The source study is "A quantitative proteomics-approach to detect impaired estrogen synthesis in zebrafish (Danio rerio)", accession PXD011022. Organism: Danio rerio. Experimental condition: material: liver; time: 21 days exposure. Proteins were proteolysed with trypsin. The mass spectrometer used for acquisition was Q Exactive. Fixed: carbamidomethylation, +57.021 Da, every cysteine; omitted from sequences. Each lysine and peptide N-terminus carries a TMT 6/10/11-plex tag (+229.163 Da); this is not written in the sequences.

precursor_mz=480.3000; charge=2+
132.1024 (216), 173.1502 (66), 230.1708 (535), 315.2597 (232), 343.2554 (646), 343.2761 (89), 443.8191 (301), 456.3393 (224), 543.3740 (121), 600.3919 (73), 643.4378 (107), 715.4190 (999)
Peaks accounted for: 132.1024: y1; 230.1708: tag ion; 315.2597: a1; 343.2554: b1; 456.3393: b2; 543.3740: b3; 600.3919: b4; 715.4190: b5
Matches:
1) LLSGDLL - 99%
Modifications: only the fixed ones | Backbone bonds with an ion: 6 of 6 | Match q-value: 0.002 | Protein: Glutathione peroxidase (gpx1a, A0A8M1N370) | Residues: 15-21 | Protein's organism: Danio rerio | Specificity: one end was not made by the enzyme | Stretches of unproven order: none